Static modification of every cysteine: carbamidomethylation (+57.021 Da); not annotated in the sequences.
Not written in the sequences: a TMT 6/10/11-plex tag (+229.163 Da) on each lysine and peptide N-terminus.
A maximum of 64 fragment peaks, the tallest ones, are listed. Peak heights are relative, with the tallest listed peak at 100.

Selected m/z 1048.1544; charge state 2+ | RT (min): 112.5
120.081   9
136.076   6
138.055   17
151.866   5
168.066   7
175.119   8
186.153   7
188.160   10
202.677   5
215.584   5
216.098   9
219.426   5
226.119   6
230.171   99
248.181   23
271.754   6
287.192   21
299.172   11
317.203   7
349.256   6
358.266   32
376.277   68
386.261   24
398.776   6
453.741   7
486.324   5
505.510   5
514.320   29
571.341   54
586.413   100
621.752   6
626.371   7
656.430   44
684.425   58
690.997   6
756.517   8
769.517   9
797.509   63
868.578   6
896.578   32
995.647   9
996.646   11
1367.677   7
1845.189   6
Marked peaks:
y3+	586.413
cleaved tag	230.171
y1+	376.277
b6+	797.509
b5+	684.425
b4+	571.341
a5+	656.430
a2+	358.266
b7+	896.578
b3+	514.320
b2+	386.261
b1+	287.192
internal QGI	299.172
b8+ M+1	996.646
a6+	769.517
internal NT	216.098
b8+	995.647
y5+	756.517
a7+	868.578
a3+	486.324
Possible identities:
* GVQGIIVVNTEGIPIK	almost certain, 99%
Calculated monoisotopic mass: 2094.2818 Da; Error: +5.9 ppm; Share of listed intensity explained: 79%; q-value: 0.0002; Species: Mus musculus; Measured neutral mass: 2094.294 Da

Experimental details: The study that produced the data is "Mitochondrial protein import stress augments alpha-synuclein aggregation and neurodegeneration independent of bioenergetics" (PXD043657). Origin (species): Mus musculus. enzyme=trypsin. Mass spectrometer: Orbitrap Fusion Lumos.